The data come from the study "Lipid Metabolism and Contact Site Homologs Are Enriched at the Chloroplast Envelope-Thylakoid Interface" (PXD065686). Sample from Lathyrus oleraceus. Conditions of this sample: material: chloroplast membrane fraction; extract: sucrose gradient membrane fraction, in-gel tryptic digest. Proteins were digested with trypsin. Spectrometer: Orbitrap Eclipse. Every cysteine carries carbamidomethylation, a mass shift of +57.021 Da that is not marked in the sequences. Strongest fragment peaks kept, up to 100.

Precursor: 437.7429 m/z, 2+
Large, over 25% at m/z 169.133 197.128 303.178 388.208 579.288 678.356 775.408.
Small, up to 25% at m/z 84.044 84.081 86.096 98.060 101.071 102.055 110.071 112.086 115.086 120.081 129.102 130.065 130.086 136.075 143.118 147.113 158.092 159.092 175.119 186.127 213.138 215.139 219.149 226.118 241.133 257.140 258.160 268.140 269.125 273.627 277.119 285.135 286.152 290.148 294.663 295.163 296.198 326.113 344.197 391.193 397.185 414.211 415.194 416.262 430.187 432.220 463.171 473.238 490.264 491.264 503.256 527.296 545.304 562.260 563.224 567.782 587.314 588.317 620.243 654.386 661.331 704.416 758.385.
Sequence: VPVFEQR
Assignment confidence: 0.99
Alternatives: -
Modified residues: none
Molecular formula: C40H63N11O11
Calculated monoisotopic mass: 873.4709 Da
Intensity explained: 79%
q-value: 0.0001
Taxon: Pisum sativum
Measured neutral mass: 873.471 Da
Fragment ions:
84.044	immonium E-H2O
101.071	immonium Q
102.055	immonium E
112.086	immonium R-NH3
120.081	immonium F
158.092	y1-NH3
169.133	a2
175.119	y1
197.128	b2
277.119	internal FE
286.152	y2-NH3
290.148	y4++
296.198	b3
303.178	y2
344.197	internal PVF
388.208	y6++
414.211	y3-H2O
415.194	y3-NH3
432.220	y3
473.238	internal PVFE
562.260	y4-NH3
579.288	y4
661.331	y5-NH3
678.356	y5
758.385	y6-NH3
775.408	y6